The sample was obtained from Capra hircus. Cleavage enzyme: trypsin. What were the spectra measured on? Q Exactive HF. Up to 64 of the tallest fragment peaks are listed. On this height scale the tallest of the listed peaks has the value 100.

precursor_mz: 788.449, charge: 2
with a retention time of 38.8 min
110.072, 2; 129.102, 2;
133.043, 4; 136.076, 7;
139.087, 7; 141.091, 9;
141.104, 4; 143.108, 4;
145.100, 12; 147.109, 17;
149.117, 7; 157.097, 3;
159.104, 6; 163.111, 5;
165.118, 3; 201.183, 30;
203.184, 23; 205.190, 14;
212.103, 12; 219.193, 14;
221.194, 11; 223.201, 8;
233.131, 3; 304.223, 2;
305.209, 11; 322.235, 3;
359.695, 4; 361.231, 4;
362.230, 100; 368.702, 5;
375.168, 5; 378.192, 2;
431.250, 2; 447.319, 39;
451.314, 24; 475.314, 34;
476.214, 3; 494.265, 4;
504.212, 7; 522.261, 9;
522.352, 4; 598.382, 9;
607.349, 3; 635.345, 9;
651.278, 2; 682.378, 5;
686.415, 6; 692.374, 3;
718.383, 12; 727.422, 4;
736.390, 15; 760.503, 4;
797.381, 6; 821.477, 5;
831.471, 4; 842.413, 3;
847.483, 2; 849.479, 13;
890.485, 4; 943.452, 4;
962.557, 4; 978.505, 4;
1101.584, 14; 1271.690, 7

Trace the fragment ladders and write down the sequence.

Since the precursor at m/z 788.449 has charge 2+, its neutral mass is 1574.883 Da.

For the y series, read from the C-terminus and start from water plus a proton (19.018):
y1 451.314: +432.296 = K(+304.21)
y2 598.382: +147.068 = F
y3 727.422: +129.040 = E
y4 890.485: +163.063 = Y
y6 1101.584: +211.099 = a gap, perhaps N + P
Going from the last y ion to the whole peptide (MH+): 474.31 = a gap, perhaps A + V, or G + L/I, after taking off the terminal +304.21

The b ions, taken from the N-terminus, build up from a proton (1.007):
b1 362.230: +361.223 = G with the terminal +304.21
b2 475.314: +113.084 = L/I
b4 686.415: +211.101 = a gap, perhaps N + P
b5 849.479: +163.064 = Y
b6 978.505: +129.026 = E
Beyond the last b ion, up to the whole peptide (MH+, less water): 579.38 = a gap, perhaps F + K(+304.21)

Reading, N- to C-terminus: (itraq8)-GL<211.101>YEFK(itraq8) (unresolved stretches are given as masses). Any L could be I.

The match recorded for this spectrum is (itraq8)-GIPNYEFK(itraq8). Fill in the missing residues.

211.101 Da is PN, whose residues add up to 211.096.
The whole peptide comes to 1574.892 Da, against 1574.883 measured.

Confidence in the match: almost certain, 99%
Annotated peaks:
136.08,immonium Y
212.10,int PN
305.21,whole tag
362.23,b1
447.32,a2
451.31,y1
475.31,b2
598.38,y2
686.42,b4
727.42,y3
821.48,a5
831.47,b5-H2O
849.48,b5
890.49,y4
978.51,b6
1101.58,y6
Looks chimeric with: (itraq8)-GC(cam)ITIIGGGDTATC(cam)C(cam)AK(itraq8), 3+, precursor 788.40. Ions: b2 522.26, y2 522.35, b3 635.35, y3 682.38, b4 736.39, y4 842.41, y5 943.45, b6 962.56